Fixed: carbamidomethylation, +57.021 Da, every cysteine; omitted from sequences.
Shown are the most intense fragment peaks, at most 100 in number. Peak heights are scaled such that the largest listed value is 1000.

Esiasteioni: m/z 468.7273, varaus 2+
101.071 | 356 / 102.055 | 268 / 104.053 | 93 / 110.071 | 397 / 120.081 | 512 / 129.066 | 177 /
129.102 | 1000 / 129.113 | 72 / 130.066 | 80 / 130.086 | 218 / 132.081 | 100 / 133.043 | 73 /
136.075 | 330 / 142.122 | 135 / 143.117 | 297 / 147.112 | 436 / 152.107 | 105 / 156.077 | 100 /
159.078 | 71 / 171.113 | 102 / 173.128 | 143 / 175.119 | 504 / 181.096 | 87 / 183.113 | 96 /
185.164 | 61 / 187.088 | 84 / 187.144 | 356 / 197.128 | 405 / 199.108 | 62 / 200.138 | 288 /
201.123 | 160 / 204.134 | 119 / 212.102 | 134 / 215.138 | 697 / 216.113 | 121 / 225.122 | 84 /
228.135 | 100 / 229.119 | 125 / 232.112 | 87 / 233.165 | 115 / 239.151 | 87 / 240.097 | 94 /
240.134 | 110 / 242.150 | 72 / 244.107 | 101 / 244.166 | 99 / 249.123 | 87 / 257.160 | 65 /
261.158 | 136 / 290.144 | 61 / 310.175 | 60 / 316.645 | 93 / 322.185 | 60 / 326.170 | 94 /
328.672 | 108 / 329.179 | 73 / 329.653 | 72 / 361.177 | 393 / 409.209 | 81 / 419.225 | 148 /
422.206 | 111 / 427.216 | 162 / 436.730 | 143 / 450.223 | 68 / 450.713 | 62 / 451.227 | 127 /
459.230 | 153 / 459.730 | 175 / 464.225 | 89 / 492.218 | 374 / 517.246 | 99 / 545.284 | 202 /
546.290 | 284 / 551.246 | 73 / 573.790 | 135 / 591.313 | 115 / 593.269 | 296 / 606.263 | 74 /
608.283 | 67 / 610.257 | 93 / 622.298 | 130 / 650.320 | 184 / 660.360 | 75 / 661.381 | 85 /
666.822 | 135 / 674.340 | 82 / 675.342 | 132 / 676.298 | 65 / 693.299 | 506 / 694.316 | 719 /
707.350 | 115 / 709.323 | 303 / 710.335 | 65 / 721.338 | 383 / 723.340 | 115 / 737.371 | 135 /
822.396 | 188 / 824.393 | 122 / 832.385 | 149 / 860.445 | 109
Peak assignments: 175.119: y1 +R | 290.144: y2 +D | 361.177: y3 +A | 492.218: y4 +M | 593.269: y5 +T | 694.316: y6 +T | 676.298: y6-H2O | 225.122: b2-H2O | 326.170: b3-H2O | 427.216: b4-H2O | 102.055: a1 | 215.138: a2 | 104.053: imm M | 129.113: imm R
Candidates:
1. EITTMADR (confident)
Mods: none
Formula: C37H65N11O15S
Calculated monoisotopic mass: 935.4382 Da
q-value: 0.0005
Stretches of unproven order: E1-I2

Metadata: Sample species: Cricetulus griseus. Conditions of this sample: strain: CHO-K1 (monoclonal antibody producing); material: cells; medium: SFM-II; treatment: temperature shift to 31 °C. Digestion was done with trypsin. Instrument used: Orbitrap Eclipse. Fragmentation used: HCD.